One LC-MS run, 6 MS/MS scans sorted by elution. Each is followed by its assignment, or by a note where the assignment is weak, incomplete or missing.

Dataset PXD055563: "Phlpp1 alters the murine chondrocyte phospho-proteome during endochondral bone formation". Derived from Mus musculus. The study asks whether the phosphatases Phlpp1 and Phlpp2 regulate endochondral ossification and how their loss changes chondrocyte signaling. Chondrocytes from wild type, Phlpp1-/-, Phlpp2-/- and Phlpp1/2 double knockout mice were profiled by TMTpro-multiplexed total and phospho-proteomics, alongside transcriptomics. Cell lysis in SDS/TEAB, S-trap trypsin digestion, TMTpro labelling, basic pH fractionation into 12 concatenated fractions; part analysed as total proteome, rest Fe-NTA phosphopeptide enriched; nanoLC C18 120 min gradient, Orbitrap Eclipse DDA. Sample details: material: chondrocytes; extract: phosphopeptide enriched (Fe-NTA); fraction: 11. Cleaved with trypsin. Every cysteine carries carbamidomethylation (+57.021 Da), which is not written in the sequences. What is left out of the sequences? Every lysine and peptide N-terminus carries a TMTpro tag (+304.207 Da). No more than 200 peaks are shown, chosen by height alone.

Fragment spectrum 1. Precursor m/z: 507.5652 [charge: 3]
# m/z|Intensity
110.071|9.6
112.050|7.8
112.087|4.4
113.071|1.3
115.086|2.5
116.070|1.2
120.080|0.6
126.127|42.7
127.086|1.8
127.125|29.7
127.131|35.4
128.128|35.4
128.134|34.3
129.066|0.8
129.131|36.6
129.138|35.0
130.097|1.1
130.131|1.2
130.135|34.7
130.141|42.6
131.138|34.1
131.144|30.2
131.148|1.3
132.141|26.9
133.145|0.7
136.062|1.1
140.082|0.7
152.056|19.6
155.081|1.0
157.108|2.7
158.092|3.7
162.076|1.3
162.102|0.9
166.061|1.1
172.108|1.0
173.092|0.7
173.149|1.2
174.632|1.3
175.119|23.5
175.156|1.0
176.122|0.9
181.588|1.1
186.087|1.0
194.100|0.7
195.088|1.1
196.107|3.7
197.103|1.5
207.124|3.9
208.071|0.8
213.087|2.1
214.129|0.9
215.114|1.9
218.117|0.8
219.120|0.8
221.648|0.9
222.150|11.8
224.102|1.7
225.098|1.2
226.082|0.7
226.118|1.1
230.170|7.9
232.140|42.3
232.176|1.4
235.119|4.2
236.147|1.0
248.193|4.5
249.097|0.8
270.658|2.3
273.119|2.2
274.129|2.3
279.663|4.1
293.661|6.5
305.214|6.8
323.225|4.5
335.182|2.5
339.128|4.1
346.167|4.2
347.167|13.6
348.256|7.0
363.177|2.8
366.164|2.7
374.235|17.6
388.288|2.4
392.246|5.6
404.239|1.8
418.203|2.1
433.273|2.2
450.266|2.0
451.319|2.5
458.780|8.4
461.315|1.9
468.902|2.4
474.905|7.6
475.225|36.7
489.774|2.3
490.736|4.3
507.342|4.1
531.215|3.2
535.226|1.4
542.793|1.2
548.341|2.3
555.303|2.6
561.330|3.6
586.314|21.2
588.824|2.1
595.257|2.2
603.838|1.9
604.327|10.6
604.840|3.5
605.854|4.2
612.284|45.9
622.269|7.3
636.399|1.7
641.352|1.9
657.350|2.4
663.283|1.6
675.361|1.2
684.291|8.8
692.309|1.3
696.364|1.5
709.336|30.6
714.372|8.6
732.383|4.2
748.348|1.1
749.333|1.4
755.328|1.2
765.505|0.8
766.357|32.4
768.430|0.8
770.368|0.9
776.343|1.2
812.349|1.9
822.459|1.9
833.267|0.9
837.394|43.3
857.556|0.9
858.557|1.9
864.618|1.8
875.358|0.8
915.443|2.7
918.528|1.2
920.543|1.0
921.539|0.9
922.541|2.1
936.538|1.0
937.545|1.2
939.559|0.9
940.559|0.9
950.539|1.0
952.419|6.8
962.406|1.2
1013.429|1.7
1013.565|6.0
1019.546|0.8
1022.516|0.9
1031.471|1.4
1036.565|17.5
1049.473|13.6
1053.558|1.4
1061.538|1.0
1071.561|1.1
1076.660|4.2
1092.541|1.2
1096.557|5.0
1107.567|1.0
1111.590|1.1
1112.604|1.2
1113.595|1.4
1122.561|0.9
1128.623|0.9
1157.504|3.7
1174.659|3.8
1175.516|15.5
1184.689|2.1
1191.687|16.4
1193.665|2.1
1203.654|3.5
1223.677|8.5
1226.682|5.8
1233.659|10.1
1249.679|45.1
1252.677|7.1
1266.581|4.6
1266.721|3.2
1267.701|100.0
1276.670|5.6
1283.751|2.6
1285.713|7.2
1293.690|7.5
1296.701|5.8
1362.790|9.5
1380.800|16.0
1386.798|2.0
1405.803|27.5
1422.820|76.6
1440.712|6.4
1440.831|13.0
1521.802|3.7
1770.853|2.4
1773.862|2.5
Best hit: S[Phospho]PDAGPHGQDR
Probability correct: 99%
Alternatives: none found
From protein: Reticulocalbin-3 (Rcn3, Q8BH97)
Organism: Mus musculus
Precursor neutral mass: 1519.674 Da
Fragment assignments: 612.284 = y5, 837.394 = y8, 126.127 = reporter, 130.141 = reporter, 475.225 = y4, 129.131 = reporter, 127.131 = reporter, 128.128 = reporter, 129.138 = reporter, 130.135 = reporter, 128.134 = reporter, 131.138 = reporter, 766.357 = y7, 709.336 = y6, 131.144 = reporter, 127.125 = reporter, 132.141 = reporter, 175.119 = y1, 586.314 = b3-H3PO4, 1049.473 = y10, 110.071 = imm(H), 684.291 = b3, 714.372 = b5-H3PO4, 474.905 = p-H3PO4+++, 305.214 = intact tag, 952.419 = y9, 112.087 = imm(R-NH3), 346.167 = y6-H2O++, 158.092 = y1-NH3, 363.177 = internal AGPH, 157.108 = y1-H2O, 657.350 = b4-H3PO4, 273.119 = y2-NH3, 595.257 = y5-NH3, 418.203 = y3, 812.349 = b5, 1031.471 = y10-H2O, 535.226 = internal PHGQD, 749.333 = y7-NH3, 692.309 = y6-NH3, 131.148 = reporter, 130.131 = reporter, 755.328 = b4, 226.118 = internal AGP, 748.348 = y7-H2O, 176.122 = y1 13C, 133.145 = reporter

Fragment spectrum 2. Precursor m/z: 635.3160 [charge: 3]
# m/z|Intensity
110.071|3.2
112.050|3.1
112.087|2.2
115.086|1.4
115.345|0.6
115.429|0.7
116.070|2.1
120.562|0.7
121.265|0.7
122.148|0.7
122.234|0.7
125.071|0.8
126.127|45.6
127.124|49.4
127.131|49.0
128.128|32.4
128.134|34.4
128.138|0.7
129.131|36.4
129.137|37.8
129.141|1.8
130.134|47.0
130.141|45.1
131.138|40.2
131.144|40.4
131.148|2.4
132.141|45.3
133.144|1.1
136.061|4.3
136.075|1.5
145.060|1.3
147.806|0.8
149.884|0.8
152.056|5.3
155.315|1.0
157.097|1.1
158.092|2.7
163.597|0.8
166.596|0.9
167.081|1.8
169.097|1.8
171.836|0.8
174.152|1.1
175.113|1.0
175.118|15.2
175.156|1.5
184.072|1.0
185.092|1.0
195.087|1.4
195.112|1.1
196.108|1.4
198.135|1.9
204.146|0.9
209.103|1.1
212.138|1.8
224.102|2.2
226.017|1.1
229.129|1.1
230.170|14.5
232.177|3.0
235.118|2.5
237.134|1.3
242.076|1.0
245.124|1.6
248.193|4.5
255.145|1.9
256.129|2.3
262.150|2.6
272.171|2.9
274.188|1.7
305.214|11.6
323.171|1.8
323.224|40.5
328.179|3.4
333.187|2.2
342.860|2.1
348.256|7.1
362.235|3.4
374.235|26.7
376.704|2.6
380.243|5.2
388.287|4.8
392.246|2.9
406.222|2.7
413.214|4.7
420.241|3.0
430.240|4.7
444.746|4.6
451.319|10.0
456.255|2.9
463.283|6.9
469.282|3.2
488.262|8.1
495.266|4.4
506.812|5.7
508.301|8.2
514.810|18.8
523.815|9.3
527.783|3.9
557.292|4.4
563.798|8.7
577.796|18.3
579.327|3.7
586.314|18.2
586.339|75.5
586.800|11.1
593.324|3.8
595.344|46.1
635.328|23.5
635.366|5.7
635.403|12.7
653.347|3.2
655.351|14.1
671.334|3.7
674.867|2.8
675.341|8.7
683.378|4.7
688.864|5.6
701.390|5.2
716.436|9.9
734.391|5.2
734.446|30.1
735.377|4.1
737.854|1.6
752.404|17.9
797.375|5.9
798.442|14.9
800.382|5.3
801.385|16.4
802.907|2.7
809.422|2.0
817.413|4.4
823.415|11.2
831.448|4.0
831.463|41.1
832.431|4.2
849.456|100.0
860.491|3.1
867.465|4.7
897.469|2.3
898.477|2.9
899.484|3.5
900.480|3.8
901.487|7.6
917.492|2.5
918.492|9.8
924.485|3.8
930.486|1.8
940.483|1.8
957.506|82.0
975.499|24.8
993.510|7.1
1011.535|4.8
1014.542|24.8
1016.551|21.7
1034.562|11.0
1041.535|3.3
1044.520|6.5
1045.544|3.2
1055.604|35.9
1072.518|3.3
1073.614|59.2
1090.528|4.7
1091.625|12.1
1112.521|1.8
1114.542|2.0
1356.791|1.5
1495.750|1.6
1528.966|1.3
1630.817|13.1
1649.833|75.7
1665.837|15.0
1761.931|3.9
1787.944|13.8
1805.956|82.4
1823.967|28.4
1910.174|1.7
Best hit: GTPRN[Deamidated]GS[Phospho]PPPGAPASR
Probability correct: 90%
Alternatives: none found
From protein: TSC22 domain family protein 4 (Tsc22d4, Q9EQN3)
Organism: Mus musculus
Precursor neutral mass: 1902.926 Da
Fragment assignments: 849.456 = y9, 957.506 = b7-H3PO4, 127.124 = reporter, 127.131 = reporter, 130.134 = reporter, 126.127 = reporter, 132.141 = reporter, 130.141 = reporter, 831.463 = b5, 131.144 = reporter, 131.138 = reporter, 129.137 = reporter, 129.131 = reporter, 128.134 = reporter, 128.128 = reporter, 975.499 = y11-H3PO4, 752.404 = y8, 175.118 = y1, 655.351 = y7, 305.214 = intact tag, 716.436 = b4, 463.283 = b2, 688.864 = b12-H3PO4++, 734.391 = y8-H2O, 413.214 = y4-NH3, 430.240 = y4, 1090.528 = y12-H3PO4, 444.746 = b6++, 832.431 = y9-NH3, 735.377 = y8-NH3, 831.448 = y9-H2O, 527.783 = b8-H3PO4++, 362.235 = b1, 328.179 = y7++, 653.347 = b11-H3PO4++, 158.092 = y1-NH3, 262.150 = y2, 376.704 = y8++, 131.148 = reporter, 256.129 = internal PAS, 112.087 = imm(R-NH3), 333.187 = y3, 129.141 = reporter, 323.171 = internal PPGA, 737.854 = b12++, 245.124 = y2-NH3, 133.144 = reporter, 128.138 = reporter

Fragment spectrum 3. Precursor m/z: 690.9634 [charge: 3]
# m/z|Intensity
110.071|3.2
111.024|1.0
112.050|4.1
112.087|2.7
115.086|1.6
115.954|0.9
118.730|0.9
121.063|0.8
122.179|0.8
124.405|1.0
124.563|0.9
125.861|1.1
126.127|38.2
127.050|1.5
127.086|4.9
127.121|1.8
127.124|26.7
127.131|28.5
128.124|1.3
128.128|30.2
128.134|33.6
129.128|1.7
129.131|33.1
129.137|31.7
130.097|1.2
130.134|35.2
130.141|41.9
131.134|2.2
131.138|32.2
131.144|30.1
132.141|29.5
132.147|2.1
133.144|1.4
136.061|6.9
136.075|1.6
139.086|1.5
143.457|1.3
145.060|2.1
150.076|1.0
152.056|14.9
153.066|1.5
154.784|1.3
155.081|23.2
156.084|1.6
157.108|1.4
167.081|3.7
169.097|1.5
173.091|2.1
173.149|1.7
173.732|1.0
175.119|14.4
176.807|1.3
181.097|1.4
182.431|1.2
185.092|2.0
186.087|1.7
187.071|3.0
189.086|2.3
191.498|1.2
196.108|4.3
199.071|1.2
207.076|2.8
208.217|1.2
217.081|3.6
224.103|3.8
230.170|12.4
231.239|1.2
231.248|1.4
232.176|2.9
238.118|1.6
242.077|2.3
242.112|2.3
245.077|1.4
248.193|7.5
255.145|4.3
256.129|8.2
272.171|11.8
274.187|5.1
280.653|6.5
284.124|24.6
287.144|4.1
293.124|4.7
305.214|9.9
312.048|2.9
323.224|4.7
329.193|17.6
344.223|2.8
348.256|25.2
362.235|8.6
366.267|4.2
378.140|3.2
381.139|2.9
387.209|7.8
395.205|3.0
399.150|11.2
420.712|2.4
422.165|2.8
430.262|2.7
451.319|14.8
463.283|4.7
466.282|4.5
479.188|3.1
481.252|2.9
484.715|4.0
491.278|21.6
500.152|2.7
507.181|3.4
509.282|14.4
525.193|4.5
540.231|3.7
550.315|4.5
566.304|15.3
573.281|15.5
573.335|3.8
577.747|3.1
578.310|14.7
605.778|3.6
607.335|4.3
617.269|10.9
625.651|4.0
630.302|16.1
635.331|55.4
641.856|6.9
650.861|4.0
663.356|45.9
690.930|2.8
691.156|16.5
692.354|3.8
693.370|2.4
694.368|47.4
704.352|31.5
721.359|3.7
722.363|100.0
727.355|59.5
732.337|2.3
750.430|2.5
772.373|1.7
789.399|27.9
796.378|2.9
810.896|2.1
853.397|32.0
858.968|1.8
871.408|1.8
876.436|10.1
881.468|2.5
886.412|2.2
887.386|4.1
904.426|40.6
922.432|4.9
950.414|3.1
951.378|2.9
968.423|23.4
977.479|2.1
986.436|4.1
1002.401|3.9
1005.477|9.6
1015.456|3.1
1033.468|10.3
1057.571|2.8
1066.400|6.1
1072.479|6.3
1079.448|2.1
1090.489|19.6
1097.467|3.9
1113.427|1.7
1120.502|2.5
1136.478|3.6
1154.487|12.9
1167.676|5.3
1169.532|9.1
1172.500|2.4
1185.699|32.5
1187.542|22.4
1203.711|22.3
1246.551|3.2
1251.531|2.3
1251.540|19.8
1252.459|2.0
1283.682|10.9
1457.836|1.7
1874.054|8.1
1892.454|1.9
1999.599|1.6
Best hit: GESGSPGEN[Deamidated]GS[Phospho]PGPM[Oxidation]GPR
Probability correct: 90%
Alternatives: none found
From protein: Collagen alpha-1(II) chain (Col2a1, P28481)
Organism: Mus musculus
Precursor neutral mass: 2069.868 Da
Fragment assignments: 722.363 = b5, 727.355 = y7, 635.331 = b4, 694.368 = a5, 663.356 = y7-CH4SO, 130.141 = reporter, 126.127 = reporter, 130.134 = reporter, 128.134 = reporter, 129.131 = reporter, 131.138 = reporter, 853.397 = y9-H3PO4, 129.137 = reporter, 704.352 = b5-H2O, 128.128 = reporter, 131.144 = reporter, 132.141 = reporter, 127.131 = reporter, 127.124 = reporter, 284.124 = internal PGE, 968.423 = y10-H3PO4, 155.081 = internal PG, 491.278 = b2, 1251.540 = y13-H3PO4, 329.193 = y3, 630.302 = y6, 573.281 = y5, 566.304 = y6-CH4SO, 578.310 = b3, 175.119 = y1, 509.282 = y5-CH4SO, 1154.487 = y12-H3PO4, 272.171 = y2, 399.150 = internal PGEN[Deamidated], 876.436 = b7, 305.214 = intact tag, 1005.477 = b8, 362.235 = b1, 1066.400 = y10, 127.086 = internal PG-CO, 463.283 = a2, 550.315 = a3, 525.193 = y10-NH3++, 607.335 = a4, 255.145 = y2-NH3, 287.144 = y5++, 484.715 = y10-H3PO4++, 1002.401 = y10-CH4SO, 1097.467 = y11-H3PO4, 224.103 = internal GSP-H2O, 167.081 = internal SP-H2O, 217.081 = internal ES, 1246.551 = b11-H3PO4, 577.747 = y12-H3PO4++, 187.071 = internal GE, 951.378 = y9, 796.378 = y8-H3PO4, 112.087 = imm(R-NH3), 1120.502 = b9, 242.112 = internal GSP, 189.086 = internal ES-CO, 131.134 = reporter, 145.060 = internal SG, 132.147 = reporter, 977.479 = a8, 1252.459 = y12, 185.092 = internal SP, 127.121 = reporter, 129.128 = reporter, 156.084 = internal PG 13C, 127.050 = internal SG-H2O, 157.108 = y1-H2O, 133.144 = reporter, 245.077 = internal EN[Deamidated], 128.124 = reporter, 199.071 = internal ES-H2O

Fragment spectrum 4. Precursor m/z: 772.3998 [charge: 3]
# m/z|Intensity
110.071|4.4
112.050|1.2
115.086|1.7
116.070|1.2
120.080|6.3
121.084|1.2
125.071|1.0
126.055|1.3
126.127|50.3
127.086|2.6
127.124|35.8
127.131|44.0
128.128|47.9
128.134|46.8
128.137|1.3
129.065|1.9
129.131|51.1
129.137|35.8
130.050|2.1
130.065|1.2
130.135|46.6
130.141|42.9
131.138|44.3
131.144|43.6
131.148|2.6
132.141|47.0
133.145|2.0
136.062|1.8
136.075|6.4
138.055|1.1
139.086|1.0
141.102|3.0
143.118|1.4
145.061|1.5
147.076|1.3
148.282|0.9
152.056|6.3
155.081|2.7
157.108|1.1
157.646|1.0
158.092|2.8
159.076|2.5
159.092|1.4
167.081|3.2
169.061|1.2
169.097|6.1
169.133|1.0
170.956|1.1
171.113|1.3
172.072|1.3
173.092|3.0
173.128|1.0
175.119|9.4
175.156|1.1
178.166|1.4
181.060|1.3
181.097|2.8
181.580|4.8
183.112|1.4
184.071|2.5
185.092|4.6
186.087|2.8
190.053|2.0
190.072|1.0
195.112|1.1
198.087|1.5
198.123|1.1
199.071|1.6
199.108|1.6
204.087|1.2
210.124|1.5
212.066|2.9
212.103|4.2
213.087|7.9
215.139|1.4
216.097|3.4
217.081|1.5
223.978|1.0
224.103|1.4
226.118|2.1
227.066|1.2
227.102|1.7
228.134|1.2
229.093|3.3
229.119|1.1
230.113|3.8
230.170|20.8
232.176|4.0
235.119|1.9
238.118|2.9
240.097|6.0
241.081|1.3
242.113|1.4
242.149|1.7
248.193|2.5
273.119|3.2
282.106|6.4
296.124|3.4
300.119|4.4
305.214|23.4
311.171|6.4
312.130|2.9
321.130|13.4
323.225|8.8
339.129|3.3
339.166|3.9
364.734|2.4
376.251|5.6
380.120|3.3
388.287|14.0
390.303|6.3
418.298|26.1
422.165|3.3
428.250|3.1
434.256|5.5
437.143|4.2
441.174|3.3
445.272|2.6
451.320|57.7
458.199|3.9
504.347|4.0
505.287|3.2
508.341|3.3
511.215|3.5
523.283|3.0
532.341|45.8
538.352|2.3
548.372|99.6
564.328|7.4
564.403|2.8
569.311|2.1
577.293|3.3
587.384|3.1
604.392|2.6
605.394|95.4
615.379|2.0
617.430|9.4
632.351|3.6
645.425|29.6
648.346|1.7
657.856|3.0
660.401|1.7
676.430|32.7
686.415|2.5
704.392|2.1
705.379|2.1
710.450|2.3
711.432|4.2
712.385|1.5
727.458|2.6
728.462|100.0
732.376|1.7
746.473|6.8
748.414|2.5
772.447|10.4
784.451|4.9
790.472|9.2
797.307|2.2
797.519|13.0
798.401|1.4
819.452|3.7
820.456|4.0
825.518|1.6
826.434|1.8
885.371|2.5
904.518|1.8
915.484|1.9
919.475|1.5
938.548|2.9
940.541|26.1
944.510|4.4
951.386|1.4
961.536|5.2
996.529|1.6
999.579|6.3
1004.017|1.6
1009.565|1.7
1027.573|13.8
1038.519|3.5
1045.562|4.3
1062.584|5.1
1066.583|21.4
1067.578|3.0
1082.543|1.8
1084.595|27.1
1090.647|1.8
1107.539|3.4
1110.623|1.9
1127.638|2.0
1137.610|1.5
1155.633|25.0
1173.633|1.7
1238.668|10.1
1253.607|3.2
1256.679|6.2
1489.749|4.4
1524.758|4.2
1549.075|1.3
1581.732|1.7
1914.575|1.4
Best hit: LNITPN[Deamidated]S[Phospho]GATGNNAGPK
Probability correct: 90%
Alternatives: none found
From protein: Protein NDRG1 (Ndrg1, Q62433)
Organism: Mus musculus
Precursor neutral mass: 2314.178 Da
Fragment assignments: 728.462 = b4-H2O, 548.372 = y2, 605.394 = y3, 451.320 = y1, 129.131 = reporter, 126.127 = reporter, 128.128 = reporter, 132.141 = reporter, 128.134 = reporter, 130.135 = reporter, 532.341 = b2, 131.138 = reporter, 127.131 = reporter, 131.144 = reporter, 130.141 = reporter, 127.124 = reporter, 129.137 = reporter, 676.430 = y4, 645.425 = b3, 1084.595 = b8-H3PO4, 418.298 = b1, 940.541 = b6-H2O, 1155.633 = b9-H3PO4, 305.214 = intact tag, 1027.573 = b7-H3PO4, 617.430 = a3, 790.472 = y5, 213.087 = internal PN[Deamidated], 746.473 = b4, 390.303 = a1, 1256.679 = b10-H3PO4, 961.536 = y7, 1062.584 = y8, 185.092 = internal PN[Deamidated]-CO, 944.510 = y7-NH3, 1045.562 = y8-NH3, 212.103 = internal GAT-H2O, 504.347 = a2, 230.113 = internal GAT, 1107.539 = b7-H2O, 229.093 = internal NN, 1253.607 = b9, 273.119 = internal TGN, 587.384 = y3-H2O, 173.092 = internal AT, 523.283 = y8-NH3++, 158.092 = internal NA-CO, 181.097 = internal TP-H2O, 186.087 = internal NA, 155.081 = internal GP, 127.086 = internal GP-CO, 131.148 = reporter, 159.076 = internal TG, 226.118 = internal AGP, 133.145 = reporter, 129.065 = internal GA, 904.518 = y6, 825.518 = b5-H2O, 199.108 = internal TP, 215.139 = internal IT, 172.072 = internal GN, 128.137 = reporter, 171.113 = internal TP-CO, 228.134 = internal NI

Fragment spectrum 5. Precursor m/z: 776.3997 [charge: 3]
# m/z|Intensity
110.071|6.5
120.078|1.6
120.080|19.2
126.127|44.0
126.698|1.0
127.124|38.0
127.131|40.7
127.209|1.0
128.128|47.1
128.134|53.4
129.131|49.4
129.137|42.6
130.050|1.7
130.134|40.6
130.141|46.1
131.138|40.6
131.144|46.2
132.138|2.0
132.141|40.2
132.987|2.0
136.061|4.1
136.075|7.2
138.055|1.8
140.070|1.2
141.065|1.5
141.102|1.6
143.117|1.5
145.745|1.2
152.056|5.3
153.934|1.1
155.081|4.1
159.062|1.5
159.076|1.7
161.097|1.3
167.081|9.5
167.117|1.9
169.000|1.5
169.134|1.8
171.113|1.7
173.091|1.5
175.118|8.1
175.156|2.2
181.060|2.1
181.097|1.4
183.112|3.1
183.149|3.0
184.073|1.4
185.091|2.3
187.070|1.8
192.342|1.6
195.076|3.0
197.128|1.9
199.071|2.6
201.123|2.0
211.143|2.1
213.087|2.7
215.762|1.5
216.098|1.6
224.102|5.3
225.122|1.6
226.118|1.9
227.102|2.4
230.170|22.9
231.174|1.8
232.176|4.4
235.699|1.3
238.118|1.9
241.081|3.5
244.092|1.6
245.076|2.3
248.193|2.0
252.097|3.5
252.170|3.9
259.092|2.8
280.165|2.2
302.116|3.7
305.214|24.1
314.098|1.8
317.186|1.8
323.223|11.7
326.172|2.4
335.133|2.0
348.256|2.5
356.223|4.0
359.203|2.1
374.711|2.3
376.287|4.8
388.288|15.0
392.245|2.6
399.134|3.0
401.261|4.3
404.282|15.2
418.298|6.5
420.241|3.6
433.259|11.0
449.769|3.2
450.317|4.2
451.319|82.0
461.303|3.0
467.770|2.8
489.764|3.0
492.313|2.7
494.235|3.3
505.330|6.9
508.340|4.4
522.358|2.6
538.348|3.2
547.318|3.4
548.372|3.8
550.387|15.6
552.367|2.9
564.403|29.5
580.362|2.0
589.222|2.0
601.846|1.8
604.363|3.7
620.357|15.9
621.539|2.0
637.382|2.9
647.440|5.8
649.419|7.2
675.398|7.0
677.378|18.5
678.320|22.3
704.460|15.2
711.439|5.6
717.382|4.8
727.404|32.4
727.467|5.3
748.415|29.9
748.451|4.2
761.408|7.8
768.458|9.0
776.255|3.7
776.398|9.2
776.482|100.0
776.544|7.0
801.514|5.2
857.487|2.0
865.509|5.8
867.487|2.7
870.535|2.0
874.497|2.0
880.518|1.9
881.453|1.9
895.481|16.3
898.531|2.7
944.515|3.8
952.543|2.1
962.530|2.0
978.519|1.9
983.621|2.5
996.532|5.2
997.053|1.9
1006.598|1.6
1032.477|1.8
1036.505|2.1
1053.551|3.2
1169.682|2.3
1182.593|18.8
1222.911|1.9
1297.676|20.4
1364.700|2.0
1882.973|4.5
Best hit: VTN[Deamidated]GAFT[Phospho]GEISPGM[Oxidation]IK
Probability correct: 60%
Alternatives: none found
Precursor neutral mass: 2326.177 Da
Fragment assignments: 451.319 = y1, 128.134 = reporter, 129.131 = reporter, 128.128 = reporter, 131.144 = reporter, 130.141 = reporter, 126.127 = reporter, 129.137 = reporter, 127.131 = reporter, 130.134 = reporter, 131.138 = reporter, 132.141 = reporter, 127.124 = reporter, 748.415 = b5, 564.403 = y2, 305.214 = intact tag, 120.080 = imm(F), 677.378 = b4, 895.481 = b6, 620.357 = b3, 704.460 = y4-CH4SO, 404.282 = b1, 433.259 = y5++, 776.398 = p+++, 768.458 = y4, 505.330 = b2, 647.440 = y3-CH4SO, 865.509 = y5, 711.439 = y3, 801.514 = y5-CH4SO, 376.287 = a1, 401.261 = y5-CH4SO++, 356.223 = y3++, 302.116 = internal PGM[Oxidation], 467.770 = y6-H2O++, 867.487 = a6, 952.543 = y6, 132.138 = reporter, 1364.700 = b11-H3PO4, 978.519 = b7-H3PO4, 244.092 = internal N[Deamidated]GA

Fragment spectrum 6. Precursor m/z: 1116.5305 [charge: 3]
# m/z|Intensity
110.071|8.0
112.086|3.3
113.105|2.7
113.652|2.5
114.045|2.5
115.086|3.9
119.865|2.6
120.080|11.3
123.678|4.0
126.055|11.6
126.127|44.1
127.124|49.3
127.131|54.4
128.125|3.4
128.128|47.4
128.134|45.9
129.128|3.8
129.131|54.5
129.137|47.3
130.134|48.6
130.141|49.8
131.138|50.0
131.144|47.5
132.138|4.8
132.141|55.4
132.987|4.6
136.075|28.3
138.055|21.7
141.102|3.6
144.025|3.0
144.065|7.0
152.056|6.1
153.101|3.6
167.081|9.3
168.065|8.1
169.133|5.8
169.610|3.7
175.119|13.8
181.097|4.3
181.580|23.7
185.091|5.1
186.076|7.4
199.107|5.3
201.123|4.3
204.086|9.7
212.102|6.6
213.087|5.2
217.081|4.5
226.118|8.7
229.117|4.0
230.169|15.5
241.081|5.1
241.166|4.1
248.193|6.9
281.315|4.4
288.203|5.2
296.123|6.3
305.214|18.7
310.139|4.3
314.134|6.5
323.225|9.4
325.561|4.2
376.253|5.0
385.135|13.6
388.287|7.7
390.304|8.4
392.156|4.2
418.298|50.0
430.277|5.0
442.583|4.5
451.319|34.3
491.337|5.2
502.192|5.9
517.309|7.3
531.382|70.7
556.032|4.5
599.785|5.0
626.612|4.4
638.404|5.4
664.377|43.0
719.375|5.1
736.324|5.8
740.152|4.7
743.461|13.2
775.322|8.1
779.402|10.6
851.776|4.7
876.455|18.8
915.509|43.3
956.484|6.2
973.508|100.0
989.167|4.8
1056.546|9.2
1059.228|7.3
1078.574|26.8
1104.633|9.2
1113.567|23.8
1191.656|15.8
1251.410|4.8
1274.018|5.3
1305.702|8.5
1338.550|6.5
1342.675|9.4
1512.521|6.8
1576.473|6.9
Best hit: LLPN[Deamidated]GDY[Phospho]LNMSPSEAGTAGTPPDFSAALR
Probability correct: 90%
Alternatives: none found
From protein: Insulin receptor substrate 2 (Irs2, P81122)
Organism: Mus musculus
Precursor neutral mass: 3346.570 Da
Fragment assignments: 973.508 = y9, 531.382 = b2, 132.141 = reporter, 129.131 = reporter, 127.131 = reporter, 418.298 = b1, 131.138 = reporter, 130.141 = reporter, 127.124 = reporter, 130.134 = reporter, 131.144 = reporter, 128.128 = reporter, 129.137 = reporter, 128.134 = reporter, 126.127 = reporter, 915.509 = b6, 664.377 = y6, 136.075 = imm(Y), 1113.567 = y11-H2O, 876.455 = y8, 305.214 = intact tag, 175.119 = y1, 385.135 = internal PN[Deamidated]GD, 743.461 = b4, 120.080 = imm(F), 779.402 = y7, 1342.675 = y14-H2O, 167.081 = internal SP-H2O, 1056.546 = y10-H2O, 390.304 = a1, 517.309 = y5, 314.134 = internal PSE, 296.123 = internal PSE-H2O, 956.484 = y9-NH3, 199.107 = internal TP, 288.203 = y2, 213.087 = internal PN[Deamidated], 185.091 = internal SP, 430.277 = y4, 132.138 = reporter, 217.081 = internal SE, 181.097 = internal TP-H2O, 310.139 = internal PPD, 129.128 = reporter, 128.125 = reporter, 112.086 = imm(R-NH3)